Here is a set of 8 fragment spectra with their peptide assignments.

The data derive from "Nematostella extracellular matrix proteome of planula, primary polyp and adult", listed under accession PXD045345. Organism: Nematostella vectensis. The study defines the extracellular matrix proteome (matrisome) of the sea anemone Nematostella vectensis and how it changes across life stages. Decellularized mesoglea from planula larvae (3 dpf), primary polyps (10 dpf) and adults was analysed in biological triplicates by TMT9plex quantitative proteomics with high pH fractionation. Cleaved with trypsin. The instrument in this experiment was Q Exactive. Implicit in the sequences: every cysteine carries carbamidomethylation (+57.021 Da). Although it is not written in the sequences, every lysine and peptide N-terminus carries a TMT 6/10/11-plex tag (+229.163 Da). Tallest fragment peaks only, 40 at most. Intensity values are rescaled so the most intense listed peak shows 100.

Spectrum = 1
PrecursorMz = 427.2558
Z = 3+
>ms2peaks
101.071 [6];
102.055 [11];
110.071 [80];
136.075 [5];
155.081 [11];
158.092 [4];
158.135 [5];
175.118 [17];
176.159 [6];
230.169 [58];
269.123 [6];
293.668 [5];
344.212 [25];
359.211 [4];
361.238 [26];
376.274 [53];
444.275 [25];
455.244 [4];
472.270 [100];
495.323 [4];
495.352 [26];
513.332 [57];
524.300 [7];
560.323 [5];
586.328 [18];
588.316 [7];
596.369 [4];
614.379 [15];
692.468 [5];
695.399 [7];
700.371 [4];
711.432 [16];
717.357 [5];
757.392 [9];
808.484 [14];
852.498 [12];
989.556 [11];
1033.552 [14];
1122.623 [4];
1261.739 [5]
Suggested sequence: NQPPTHK
Estimated probability: 99%
Monoisotopic mass: 1278.7450 Da; Bonds covered: 6 of 6; Protein's organism: Nematostella vectensis; Observed mass: 1278.746 Da
Peak labels: 101.071 -> immonium Q; 110.071 -> immonium H; 230.169 -> cleaved tag; 344.212 -> b1; 376.274 -> y1; 444.275 -> a2; 455.244 -> b2-NH3; 472.270 -> b2; 495.323 -> y2-H2O; 513.332 -> y2; 596.369 -> y3-H2O; 614.379 -> y3; 711.432 -> y4; 808.484 -> y5

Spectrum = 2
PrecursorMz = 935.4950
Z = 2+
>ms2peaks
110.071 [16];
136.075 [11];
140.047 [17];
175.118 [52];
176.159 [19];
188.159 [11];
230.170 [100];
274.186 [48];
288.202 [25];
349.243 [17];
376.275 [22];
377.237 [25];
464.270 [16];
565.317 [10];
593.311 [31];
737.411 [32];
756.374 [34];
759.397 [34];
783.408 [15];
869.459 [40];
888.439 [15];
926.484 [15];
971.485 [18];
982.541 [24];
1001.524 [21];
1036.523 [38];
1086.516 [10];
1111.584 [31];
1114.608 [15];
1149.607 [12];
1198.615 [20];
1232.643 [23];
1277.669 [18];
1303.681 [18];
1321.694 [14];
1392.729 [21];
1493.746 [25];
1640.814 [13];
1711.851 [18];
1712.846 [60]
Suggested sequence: FSEYLLESPTAEVR
Estimated probability: 99%
Monoisotopic mass: 1868.9723 Da; Bonds covered: 10 of 13; Protein's organism: Nematostella vectensis; Observed mass: 1868.975 Da
Peak labels: 136.075 -> immonium Y; 175.118 -> y1; 230.170 -> cleaved tag; 274.186 -> y2; 349.243 -> a1; 377.237 -> b1; 464.270 -> b2; 565.317 -> a3; 593.311 -> b3; 756.374 -> b4; 759.397 -> y7; 869.459 -> b5; 888.439 -> y8; 926.484 -> parent-H2O++; 982.541 -> b6; 1001.524 -> y9; 1111.584 -> b7; 1114.608 -> y10; 1198.615 -> b8; 1277.669 -> y11; 1493.746 -> y13

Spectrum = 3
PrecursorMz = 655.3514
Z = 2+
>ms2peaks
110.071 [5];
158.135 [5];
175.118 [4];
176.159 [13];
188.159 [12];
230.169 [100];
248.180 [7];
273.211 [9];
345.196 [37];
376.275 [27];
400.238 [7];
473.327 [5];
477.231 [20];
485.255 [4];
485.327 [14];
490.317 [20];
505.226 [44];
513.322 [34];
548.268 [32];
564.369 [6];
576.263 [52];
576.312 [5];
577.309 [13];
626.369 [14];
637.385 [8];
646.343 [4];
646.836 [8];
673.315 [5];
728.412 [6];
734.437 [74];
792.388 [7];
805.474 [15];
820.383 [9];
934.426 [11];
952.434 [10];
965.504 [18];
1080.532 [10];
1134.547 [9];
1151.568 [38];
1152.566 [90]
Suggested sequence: DCAPFNK
Estimated probability: 99%
Monoisotopic mass: 1308.6902 Da; Bonds covered: 6 of 6; Protein's organism: Nematostella vectensis; Observed mass: 1308.688 Da
Peak labels: 230.169 -> cleaved tag; 345.196 -> b1; 376.275 -> y1; 477.231 -> a2; 490.317 -> y2; 505.226 -> b2; 548.268 -> a3; 576.263 -> b3; 637.385 -> y3; 646.343 -> parent-H2O++; 646.836 -> parent-NH3++; 673.315 -> b4; 734.437 -> y4; 792.388 -> a5; 805.474 -> y5; 820.383 -> b5; 934.426 -> b6; 965.504 -> y6

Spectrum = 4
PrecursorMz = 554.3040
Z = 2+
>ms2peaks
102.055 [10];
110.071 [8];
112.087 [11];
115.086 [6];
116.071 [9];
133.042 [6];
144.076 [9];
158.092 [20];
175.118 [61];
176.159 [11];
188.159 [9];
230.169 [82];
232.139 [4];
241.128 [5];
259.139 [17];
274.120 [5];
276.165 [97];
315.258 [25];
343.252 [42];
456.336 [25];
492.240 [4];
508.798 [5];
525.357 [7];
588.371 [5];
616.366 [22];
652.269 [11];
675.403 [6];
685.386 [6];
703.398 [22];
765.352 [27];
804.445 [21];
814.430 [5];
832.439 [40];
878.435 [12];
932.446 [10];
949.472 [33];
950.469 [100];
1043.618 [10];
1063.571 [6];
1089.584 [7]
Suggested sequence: IICSETR
Estimated probability: 85%
Alternative assignments: LLCSETR - 15%
The I/L forms fit the peaks equally well.
Monoisotopic mass: 1106.5957 Da; Bonds covered: 6 of 6; Observed mass: 1106.593 Da
Peak labels (top candidate): 102.055 -> immonium E; 112.087 -> immonium R-NH3; 133.042 -> immonium C(cam); 158.092 -> y1-NH3; 175.118 -> y1; 230.169 -> cleaved tag; 259.139 -> y2-NH3; 274.120 -> IC internal; 276.165 -> y2; 315.258 -> a1; 343.252 -> b1; 456.336 -> b2; 492.240 -> y4; 588.371 -> a3; 616.366 -> b3; 652.269 -> y5; 675.403 -> a4; 685.386 -> b4-H2O; 703.398 -> b4; 765.352 -> y6; 804.445 -> a5; 814.430 -> b5-H2O; 832.439 -> b5

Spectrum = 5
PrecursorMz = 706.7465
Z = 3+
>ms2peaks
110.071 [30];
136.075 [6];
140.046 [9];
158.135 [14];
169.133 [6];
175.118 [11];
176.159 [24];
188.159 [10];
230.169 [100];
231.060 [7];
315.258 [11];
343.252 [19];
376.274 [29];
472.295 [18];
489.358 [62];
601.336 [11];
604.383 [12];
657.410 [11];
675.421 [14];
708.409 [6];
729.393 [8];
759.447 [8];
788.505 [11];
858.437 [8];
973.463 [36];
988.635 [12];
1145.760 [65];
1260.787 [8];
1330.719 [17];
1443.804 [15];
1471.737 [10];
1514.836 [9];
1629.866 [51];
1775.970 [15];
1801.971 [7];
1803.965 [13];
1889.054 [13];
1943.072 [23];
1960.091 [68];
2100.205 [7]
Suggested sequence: LEEQEDKLADLK
Estimated probability: 99%
Monoisotopic mass: 2117.2188 Da; Bonds covered: 11 of 11; Protein's organism: Nematostella vectensis; Observed mass: 2117.218 Da
Peak labels: 230.169 -> cleaved tag; 315.258 -> a1; 343.252 -> b1; 376.274 -> y1; 472.295 -> b2; 489.358 -> y2; 601.336 -> b3; 604.383 -> y3; 657.410 -> y4-H2O; 675.421 -> y4; 729.393 -> b4; 759.447 -> y9++; 788.505 -> y5; 858.437 -> b5; 973.463 -> b6; 1145.760 -> y6; 1260.787 -> y7; 1330.719 -> b7; 1443.804 -> b8; 1514.836 -> b9; 1629.866 -> b10; 1775.970 -> y11

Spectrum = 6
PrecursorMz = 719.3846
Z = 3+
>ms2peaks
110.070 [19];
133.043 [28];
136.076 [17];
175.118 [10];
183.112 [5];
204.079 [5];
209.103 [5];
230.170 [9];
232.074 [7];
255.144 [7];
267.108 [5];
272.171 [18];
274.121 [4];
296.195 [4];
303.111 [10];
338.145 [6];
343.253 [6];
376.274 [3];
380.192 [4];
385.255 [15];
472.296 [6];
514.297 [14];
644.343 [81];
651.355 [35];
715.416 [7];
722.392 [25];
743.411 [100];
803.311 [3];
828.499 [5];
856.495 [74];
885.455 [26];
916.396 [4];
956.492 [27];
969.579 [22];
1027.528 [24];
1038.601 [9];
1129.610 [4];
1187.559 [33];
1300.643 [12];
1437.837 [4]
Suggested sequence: LEGDVIICAAYAHELPR
Estimated probability: 99%
Monoisotopic mass: 2155.1299 Da; Bonds covered: 15 of 16; Protein's organism: Nematostella vectensis; Observed mass: 2155.132 Da
Peak labels: 110.070 -> immonium H; 133.043 -> immonium C(cam); 136.076 -> immonium Y; 175.118 -> y1; 204.079 -> CA-CO internal; 209.103 -> AH internal; 230.170 -> cleaved tag; 232.074 -> CA internal; 255.144 -> y2-NH3; 267.108 -> HE internal; 272.171 -> y2; 274.121 -> IC internal; 303.111 -> CAA internal; 338.145 -> AHE internal; 343.253 -> b1; 380.192 -> HEL internal; 385.255 -> y3; 472.296 -> b2; 514.297 -> y4; 644.343 -> b4; 651.355 -> y5; 715.416 -> a5; 722.392 -> y6; 743.411 -> b5; 828.499 -> a6; 856.495 -> b6; 885.455 -> y7; 956.492 -> y8; 969.579 -> b7; 1027.528 -> y9; 1129.610 -> b8; 1187.559 -> y10; 1300.643 -> y11

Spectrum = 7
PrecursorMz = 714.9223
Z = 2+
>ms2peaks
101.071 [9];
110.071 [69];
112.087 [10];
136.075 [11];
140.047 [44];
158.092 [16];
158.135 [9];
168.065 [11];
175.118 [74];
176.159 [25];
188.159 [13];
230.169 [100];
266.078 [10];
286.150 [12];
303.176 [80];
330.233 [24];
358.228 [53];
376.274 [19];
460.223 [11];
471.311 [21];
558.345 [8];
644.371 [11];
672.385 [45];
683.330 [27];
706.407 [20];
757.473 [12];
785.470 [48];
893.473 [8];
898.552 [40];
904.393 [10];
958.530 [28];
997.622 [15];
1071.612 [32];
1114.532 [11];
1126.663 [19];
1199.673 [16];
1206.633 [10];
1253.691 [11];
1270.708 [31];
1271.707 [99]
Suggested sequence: QISNIIVEQR
Estimated probability: 99%
Monoisotopic mass: 1427.8299 Da; Bonds covered: 9 of 9; Protein's organism: Nematostella vectensis; Observed mass: 1427.830 Da
Peak labels: 101.071 -> immonium Q; 112.087 -> immonium R-NH3; 158.092 -> y1-NH3; 175.118 -> y1; 230.169 -> cleaved tag; 286.150 -> y2-NH3; 303.176 -> y2; 330.233 -> a1; 358.228 -> b1; 471.311 -> b2; 558.345 -> b3; 644.371 -> y5; 672.385 -> b4; 706.407 -> parent-NH3++; 757.473 -> a5; 785.470 -> b5; 898.552 -> b6; 958.530 -> y8; 997.622 -> b7; 1071.612 -> y9; 1126.663 -> b8

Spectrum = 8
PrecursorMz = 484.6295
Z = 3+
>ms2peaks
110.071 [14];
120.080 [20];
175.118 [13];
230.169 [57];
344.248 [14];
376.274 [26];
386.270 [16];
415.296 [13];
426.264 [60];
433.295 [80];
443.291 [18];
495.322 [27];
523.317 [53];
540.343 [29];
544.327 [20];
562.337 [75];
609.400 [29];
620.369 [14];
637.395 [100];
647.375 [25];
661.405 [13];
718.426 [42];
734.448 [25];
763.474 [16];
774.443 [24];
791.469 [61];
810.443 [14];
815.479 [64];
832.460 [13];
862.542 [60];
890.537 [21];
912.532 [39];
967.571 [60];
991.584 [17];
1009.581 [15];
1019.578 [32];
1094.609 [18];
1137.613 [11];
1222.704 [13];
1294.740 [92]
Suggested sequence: RGPPPGVEGK
Estimated probability: 99%
Monoisotopic mass: 1450.8662 Da; Bonds covered: 9 of 9; Protein's organism: Nematostella vectensis; Observed mass: 1450.867 Da
Peak labels: 230.169 -> cleaved tag; 376.274 -> y1; 386.270 -> b1; 415.296 -> a2; 426.264 -> b2-NH3; 433.295 -> y2; 443.291 -> b2; 523.317 -> b3-NH3; 540.343 -> b3; 544.327 -> y3-H2O; 562.337 -> y3; 609.400 -> a4; 620.369 -> b4-NH3; 637.395 -> b4; 661.405 -> y4; 718.426 -> y5; 734.448 -> b5; 763.474 -> a6; 774.443 -> b6-NH3; 791.469 -> b6; 815.479 -> y6; 862.542 -> a7; 890.537 -> b7; 912.532 -> y7; 991.584 -> a8; 1009.581 -> y8; 1019.578 -> b8